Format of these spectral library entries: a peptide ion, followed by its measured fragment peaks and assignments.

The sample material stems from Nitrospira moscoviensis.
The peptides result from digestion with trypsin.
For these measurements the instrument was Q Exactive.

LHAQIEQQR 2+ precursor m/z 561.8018
[84.045, 58] imm. E-H2O / [84.081, 126] / [86.097, 147] imm. L/I / [92.837, 39] / [101.071, 61] imm. Q / [106.879, 34] / [110.071, 637] imm. H / [112.087, 98] imm. R-NH3 / [120.080, 33] / [129.102, 245] /
[130.086, 47] / [136.076, 112] / [147.112, 50] / [147.449, 35] / [153.575, 51] / [158.093, 41] y1-NH3 / [166.060, 441] / [175.118, 222] y1 / [178.133, 104] / [181.108, 44] int. HA-CO /
[185.163, 47] / [200.102, 51] int. AQ / [207.160, 54] / [209.102, 224] int. HA / [209.344, 35] / [212.102, 53] / [223.154, 343] a2 / [234.123, 297] / [234.144, 52] / [244.166, 54] /
[249.032, 37] / [251.149, 978] b2 / [286.150, 52] y2-NH3 / [303.175, 43] y2 / [319.152, 49] / [322.159, 153] / [322.193, 179] / [334.073, 43] / [427.599, 45] / [431.236, 80] y3 /
[445.608, 38] / [470.324, 46] / [505.260, 403] y8²⁺ / [510.750, 47] / [544.279, 60] / [673.360, 166] y5 / [783.396, 49] / [784.391, 68] y6-NH3 / [801.418, 281] y6 / [862.407, 46] /
[872.454, 1000] y7 / [950.999, 41]
ID confidence: confident, 99%

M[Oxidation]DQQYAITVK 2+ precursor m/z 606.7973
[84.045, 341] imm. Q-NH3 / [84.081, 267] imm. K-NH3 / [86.096, 509] imm. L/I / [91.058, 143] / [96.947, 94] / [101.071, 564] imm. Q / [102.055, 100] / [116.071, 279] / [127.086, 131] / [129.102, 553] y1-H2O /
[130.086, 469] y1-NH3 / [136.075, 211] imm. Y / [143.117, 90] / [147.112, 1000] y1 / [149.044, 95] / [152.676, 98] / [153.065, 117] / [165.623, 106] / [167.055, 318] / [171.112, 100] /
[173.128, 433] / [175.118, 238] / [181.060, 165] / [187.142, 133] / [191.084, 91] / [197.128, 93] / [199.070, 276] b2-CH4SO / [201.123, 159] / [216.096, 173] / [217.063, 311] /
[225.042, 647] / [239.093, 945] / [245.058, 132] b2-H2O / [246.180, 353] y2 / [254.075, 107] / [257.125, 159] / [263.068, 377] b2 / [268.164, 133] / [282.069, 124] / [299.060, 289] /
[299.095, 162] / [301.063, 124] / [312.119, 163] / [327.128, 179] b3-CH4SO / [347.226, 857] y3 / [391.127, 273] b3 / [403.158, 146] / [408.151, 102] / [431.226, 101] / [460.309, 275] y4 /
[468.218, 110] / [474.199, 153] / [531.346, 225] y5 / [538.268, 111] / [557.029, 96] / [687.320, 98] / [694.406, 392] y6 / [711.177, 106] / [805.433, 186] y7-NH3 / [809.373, 132] /
[822.461, 144] y7 / [836.251, 184] / [933.509, 161] / [1105.513, 96]
ID confidence: confident, 99%